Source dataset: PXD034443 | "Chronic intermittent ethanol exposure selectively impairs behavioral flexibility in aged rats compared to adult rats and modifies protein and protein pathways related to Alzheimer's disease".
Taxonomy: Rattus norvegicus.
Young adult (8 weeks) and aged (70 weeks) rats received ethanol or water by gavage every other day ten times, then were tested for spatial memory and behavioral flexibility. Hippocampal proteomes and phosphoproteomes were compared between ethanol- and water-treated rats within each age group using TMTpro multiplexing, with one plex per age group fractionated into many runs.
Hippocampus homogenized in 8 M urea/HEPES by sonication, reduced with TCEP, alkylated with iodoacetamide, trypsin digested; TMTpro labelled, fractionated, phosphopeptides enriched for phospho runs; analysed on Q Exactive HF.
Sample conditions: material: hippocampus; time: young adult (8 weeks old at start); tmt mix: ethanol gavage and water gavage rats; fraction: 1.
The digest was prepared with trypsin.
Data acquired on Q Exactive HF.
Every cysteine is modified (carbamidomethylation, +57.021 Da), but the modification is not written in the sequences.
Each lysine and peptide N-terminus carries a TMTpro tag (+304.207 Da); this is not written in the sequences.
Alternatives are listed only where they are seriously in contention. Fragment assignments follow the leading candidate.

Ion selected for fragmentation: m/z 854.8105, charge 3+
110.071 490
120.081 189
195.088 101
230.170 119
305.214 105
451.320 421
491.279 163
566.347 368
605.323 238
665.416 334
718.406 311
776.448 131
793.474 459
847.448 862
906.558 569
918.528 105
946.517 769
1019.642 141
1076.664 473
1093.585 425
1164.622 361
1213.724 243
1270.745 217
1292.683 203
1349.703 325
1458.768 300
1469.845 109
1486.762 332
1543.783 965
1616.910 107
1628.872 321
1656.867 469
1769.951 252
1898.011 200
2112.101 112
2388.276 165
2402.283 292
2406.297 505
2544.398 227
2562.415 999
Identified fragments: y1+ = 451.320, y2+ = 566.347, y3+ = 665.416, y4+ = 793.474, y5+ = 906.558, y6+ = 1019.642, y7+ = 1076.664, y8+ = 1213.724, y9+ = 1270.745, y11+ = 1469.845, y12+ = 1616.910, b2+ = 491.279, b3+ = 605.323, b4+ = 718.406, b5+ = 847.448, b6+ = 946.517, b7+ = 1093.585, b8+ = 1164.622, b9+ = 1292.683, b10+ = 1349.703, b11+ = 1486.762, b12+ = 1543.783, b13+ = 1656.867, b14+ = 1769.951, b15+ = 1898.011, b17+ = 2112.101, y4-NH3+ = 776.448, a6+ = 918.528, a11+ = 1458.768, a13+ = 1628.872, prec+ = 2562.415, internal GH = 195.088, H immonium = 110.071, F immonium = 120.081, tag ion = 305.214
Shortlist: {"ADNIEVFAQGHGIIQVDK": "almost certain"}
Theoretical neutral mass: 2561.4099 Da; Precursor error: -0.1 ppm; Intensity explained: 90%; Protein: Tripeptidyl-peptidase 2 (Tpp2, Q64560); Protein's organism: Rattus norvegicus